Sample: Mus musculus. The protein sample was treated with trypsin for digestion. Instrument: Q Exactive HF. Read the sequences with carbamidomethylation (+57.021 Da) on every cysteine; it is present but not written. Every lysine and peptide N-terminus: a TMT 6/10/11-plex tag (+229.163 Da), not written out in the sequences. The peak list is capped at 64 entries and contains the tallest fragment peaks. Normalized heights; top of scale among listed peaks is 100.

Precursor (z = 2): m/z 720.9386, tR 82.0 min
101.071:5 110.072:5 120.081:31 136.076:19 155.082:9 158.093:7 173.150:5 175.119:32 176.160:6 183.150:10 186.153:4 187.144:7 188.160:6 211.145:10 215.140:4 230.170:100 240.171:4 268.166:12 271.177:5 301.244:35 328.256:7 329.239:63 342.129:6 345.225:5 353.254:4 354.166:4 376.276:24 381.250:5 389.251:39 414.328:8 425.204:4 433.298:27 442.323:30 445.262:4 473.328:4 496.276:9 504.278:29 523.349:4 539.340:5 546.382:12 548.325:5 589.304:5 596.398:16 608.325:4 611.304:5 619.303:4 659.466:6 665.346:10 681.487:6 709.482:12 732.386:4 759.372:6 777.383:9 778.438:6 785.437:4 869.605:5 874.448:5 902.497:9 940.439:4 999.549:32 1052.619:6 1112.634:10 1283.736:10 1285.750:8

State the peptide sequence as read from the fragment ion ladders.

Precursor (2+) at m/z 720.9386: neutral mass 1439.863 Da.

y-ion series, C-terminus onward, starting at 19.018 (water plus a proton):
y1 175.119: +156.101 = R
y3 389.251: +214.132 = tentatively L/I + T, order unknown
y4 504.278: +115.027 = D
y5 619.303: +115.025 = maybe D
y6 732.386: +113.083 = L/I
y8 902.497: +170.111 = tentatively A + V, or G + L/I, order unknown
y9 999.549: +97.052 = P
y10 1112.634: +113.085 = L/I
Final y -> MH+: 328.24 = V with the terminal +229.16

Stepping through the b ions from the N-terminus, beginning from a proton (1.007):
b1 329.239: +328.232 = V with the terminal +229.16
b2 442.323: +113.084 = L/I
b4 596.398: +154.075 = tentatively G + P, order unknown
b5 709.482: +113.084 = L/I
b(n) 1052.619: +343.137 = an unread stretch
The gap from the last b ion to the whole peptide (MH+, less water) is 370.24, which corresponds to an unread stretch

Across the two ladders, b 596.398 to the complement of y 902.497: 57.02 = G

From these steps alone: VLPGLL(115.025 Da)D(214.132 Da)R. Read L as L or I.

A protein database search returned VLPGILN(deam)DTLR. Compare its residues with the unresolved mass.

N(deam) weighs 115.027, for the gap of 115.025.
TL weighs 214.132, for the gap of 214.132.
Total: 1439.855 Da calculated, 1439.863 Da from the precursor.

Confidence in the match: 99%
Annotation:
mz,ion
175.119,y1
389.251,y3
504.278,y4
619.303,y5
732.386,y6
902.497,y8
999.549,y9
1112.634,y10
329.239,b1
442.323,b2
596.398,b4
709.482,b5
1052.619,b8
158.093,y1-NH3
271.177,y2-NH3
301.244,a1
414.328,a2
681.487,a5
155.082,internal-PG
183.150,internal-LP-CO
187.144,internal-TL-CO
211.145,internal-LP
215.140,internal-TL
268.166,internal-LPG
381.250,internal-LPGI
496.276,internal-PGILN(deam)
611.304,internal-PGILN(deam)D
230.170,cleaved tag